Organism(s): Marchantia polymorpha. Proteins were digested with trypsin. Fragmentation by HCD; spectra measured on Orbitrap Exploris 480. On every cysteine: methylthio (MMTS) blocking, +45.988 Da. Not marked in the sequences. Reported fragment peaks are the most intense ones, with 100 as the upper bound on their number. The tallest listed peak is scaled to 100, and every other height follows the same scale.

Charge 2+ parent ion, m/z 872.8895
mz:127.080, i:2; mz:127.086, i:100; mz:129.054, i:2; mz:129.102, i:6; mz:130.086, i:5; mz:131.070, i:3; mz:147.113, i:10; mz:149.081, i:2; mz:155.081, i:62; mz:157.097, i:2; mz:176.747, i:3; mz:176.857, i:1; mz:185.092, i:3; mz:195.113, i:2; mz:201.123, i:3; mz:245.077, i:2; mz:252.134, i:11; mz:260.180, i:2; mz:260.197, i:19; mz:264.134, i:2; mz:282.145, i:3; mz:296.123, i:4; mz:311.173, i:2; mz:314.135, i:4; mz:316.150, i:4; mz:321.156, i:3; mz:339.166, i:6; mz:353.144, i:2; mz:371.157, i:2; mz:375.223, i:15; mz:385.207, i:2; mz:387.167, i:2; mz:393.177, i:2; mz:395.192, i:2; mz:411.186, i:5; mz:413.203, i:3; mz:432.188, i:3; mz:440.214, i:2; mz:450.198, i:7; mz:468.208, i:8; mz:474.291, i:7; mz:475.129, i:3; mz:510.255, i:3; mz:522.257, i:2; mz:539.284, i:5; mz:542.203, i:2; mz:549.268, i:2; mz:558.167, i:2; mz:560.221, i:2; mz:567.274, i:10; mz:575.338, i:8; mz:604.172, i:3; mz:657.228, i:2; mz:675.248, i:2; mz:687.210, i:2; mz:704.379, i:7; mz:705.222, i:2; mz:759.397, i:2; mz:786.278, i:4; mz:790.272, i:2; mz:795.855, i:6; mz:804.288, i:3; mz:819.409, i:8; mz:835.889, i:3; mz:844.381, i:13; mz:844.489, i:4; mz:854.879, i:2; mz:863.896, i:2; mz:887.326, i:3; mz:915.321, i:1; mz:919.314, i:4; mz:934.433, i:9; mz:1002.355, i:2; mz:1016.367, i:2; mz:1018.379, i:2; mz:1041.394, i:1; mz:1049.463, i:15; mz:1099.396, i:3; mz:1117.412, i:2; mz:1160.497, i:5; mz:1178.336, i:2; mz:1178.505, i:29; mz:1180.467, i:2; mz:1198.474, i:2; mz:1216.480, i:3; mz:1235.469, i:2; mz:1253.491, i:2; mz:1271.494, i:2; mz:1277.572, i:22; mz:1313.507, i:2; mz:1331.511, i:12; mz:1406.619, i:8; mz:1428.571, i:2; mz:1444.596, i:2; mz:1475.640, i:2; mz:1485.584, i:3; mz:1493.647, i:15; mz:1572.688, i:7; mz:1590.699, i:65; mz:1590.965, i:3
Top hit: GPPSEVEDDDETVDLK 0.99
Formula: C72H113N17O33
Error: -2.4 ppm
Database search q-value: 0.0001
Protein: Coiled-coil domain-containing protein 47 (AXG93_4421s1320, A0A176WFX9)
Protein positions: 88-103
Residues whose order the peaks leave open: none
Peak assignments: 127.09 [a2] | 129.10 [y1-H2O] | 130.09 [y1-NH3] | 147.11 [y1] | 155.08 [b2] | 157.10 [int. PS-CO] | 185.09 [int. PS] | 195.11 [int. PP] | 201.12 [int. TV] | 245.08 [int. ED] | 252.13 [b3] | 260.20 [y2] | 264.13 [int. PPS-H2O] | 282.15 [int. PPS] | 296.12 [int. PSE-H2O] | 311.17 [a4] | 314.14 [int. PSE] | 316.15 [int. SEV] | 321.16 [b4-H2O] | 339.17 [b4] | 375.22 [y3] | 411.19 [int. PPSE] | 413.20 [int. PSEV] | 440.21 [a5] | 450.20 [b5-H2O] | 468.21 [b5] | 474.29 [y4] | 475.13 [int. EDDD] | 510.26 [int. PPSEV] | 539.28 [a6] | 549.27 [b6-H2O] | 567.27 [b6] | 575.34 [y5] | 704.38 [y6] | 795.86 [y14++] | 819.41 [y7] | 844.38 [y15++] | 934.43 [y8] | 1041.39 [b10] | 1049.46 [y9] | 1160.50 [y10-H2O] | 1178.51 [y10] | 1271.49 [b12] | 1277.57 [y11] | 1406.62 [y12] | 1475.64 [y13-H2O] | 1485.58 [b14] | 1493.65 [y13] | 1572.69 [y14-H2O] | 1590.70 [y14]